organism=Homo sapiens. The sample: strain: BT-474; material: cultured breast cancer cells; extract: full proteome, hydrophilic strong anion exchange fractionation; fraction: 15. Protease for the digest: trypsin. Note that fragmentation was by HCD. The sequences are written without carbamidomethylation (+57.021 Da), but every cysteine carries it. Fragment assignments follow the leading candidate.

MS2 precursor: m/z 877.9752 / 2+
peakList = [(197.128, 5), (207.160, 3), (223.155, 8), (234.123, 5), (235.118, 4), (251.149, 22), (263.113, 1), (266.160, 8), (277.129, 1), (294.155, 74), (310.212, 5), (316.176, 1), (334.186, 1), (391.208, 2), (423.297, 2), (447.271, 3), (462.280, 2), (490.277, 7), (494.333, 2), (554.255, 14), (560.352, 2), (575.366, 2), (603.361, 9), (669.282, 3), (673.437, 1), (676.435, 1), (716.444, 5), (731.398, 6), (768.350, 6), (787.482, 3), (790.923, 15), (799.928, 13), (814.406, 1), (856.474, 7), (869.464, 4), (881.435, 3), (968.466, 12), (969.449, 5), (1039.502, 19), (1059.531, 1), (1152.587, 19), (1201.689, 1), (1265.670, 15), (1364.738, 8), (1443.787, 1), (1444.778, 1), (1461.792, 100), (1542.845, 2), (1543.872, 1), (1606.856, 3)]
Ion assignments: 554.255 = y_4 | 669.282 = y_5 | 768.350 = y_6 | 881.435 = y_7 | 968.466 = y_8 | 1039.502 = y_9 | 1152.587 = y_10 | 1265.670 = y_11 | 1364.738 = y_12 | 1461.792 = y_13 | 731.398 = y_13^2 | 799.928 = y_14^2 | 294.155 = b_2 | 391.208 = b_3 | 490.277 = b_4 | 603.361 = b_5 | 716.444 = b_6 | 787.482 = b_7 | 1201.689 = b_11 | 790.923 = b_14^2 | 1443.787 = y_13-H2O | 266.160 = a_2 | 462.280 = a_4 | 575.366 = a_5 | 869.464 = p-NH3^2 | 197.128 = int PV | 235.118 = int HP | 310.212 = int PVI | 334.186 = int HPV | 423.297 = int PVIL | 447.271 = int HPVI | 494.333 = int PVILA | 1444.778 = y_13-H2O M+1
Rank 1: (carb)-LHPVILASIVDSYER (confidence 0.99)
Mods: carbamylation on the N-terminus
Elemental formula: C79H127N21O24
Precursor mass error: -0.2 ppm
Explained intensity: 85%
From protein: Eukaryotic translation initiation factor 3 subunit F (EIF3F, O00303)
Position in protein: 94-108
Taxon: Homo sapiens
Observed mass: 1753.936 Da
Order not fixed by the main ion series: S12-E14